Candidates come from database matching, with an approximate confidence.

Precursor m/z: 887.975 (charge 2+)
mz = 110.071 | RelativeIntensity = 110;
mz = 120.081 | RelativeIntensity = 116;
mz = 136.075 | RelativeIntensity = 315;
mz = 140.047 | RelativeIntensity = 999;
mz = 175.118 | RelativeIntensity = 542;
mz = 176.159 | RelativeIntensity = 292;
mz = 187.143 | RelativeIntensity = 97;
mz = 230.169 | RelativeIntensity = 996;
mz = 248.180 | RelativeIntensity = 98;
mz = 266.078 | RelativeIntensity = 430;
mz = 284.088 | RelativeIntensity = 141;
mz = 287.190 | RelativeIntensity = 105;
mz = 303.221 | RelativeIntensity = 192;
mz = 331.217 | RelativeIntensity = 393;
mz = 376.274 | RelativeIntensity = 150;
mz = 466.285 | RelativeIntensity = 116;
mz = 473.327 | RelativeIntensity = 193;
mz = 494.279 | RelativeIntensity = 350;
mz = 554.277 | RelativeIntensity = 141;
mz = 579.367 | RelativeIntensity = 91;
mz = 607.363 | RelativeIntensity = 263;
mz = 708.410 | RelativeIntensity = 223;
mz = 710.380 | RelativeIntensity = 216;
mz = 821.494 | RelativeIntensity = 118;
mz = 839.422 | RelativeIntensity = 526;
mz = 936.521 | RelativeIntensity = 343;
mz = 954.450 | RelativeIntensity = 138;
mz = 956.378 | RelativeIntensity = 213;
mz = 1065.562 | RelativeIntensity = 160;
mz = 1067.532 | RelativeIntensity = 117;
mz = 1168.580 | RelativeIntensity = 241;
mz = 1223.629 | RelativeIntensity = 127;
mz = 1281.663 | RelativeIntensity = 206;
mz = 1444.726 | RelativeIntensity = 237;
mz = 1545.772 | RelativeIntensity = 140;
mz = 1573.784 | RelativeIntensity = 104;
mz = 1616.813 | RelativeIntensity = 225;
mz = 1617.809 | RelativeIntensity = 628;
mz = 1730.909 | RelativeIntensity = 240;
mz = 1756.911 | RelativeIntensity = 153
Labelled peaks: Imm-Y 136.08; y1 175.12; intact tag 230.17; a1 303.22; b1 331.22; a2 466.29; b2 494.28; a3 579.37; b3 607.36; b4 708.41; y6 710.38; b5 821.49; y7 839.42; b6 936.52; y8 954.45; b7 1065.56; y9 1067.53; y10 1168.58; b9 1223.63; y11 1281.66; y12 1444.73
Best candidate: [TMT6plex]-TYLTLDETGYTIR
Conf.: 99%
Elemental formula: C77[13C]4H128N17[15N]O26; Share of listed intensity explained: 56%; Bond coverage: 9 of 12; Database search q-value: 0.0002; Species: Nematostella vectensis; Observed mass: 1773.935 Da; Residues whose order the peaks leave open: T8-G9, Y10-I12

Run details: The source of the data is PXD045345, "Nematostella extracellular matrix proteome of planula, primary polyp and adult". The sample comes from Nematostella vectensis. The protease here was trypsin. Acquisition was done on Q Exactive.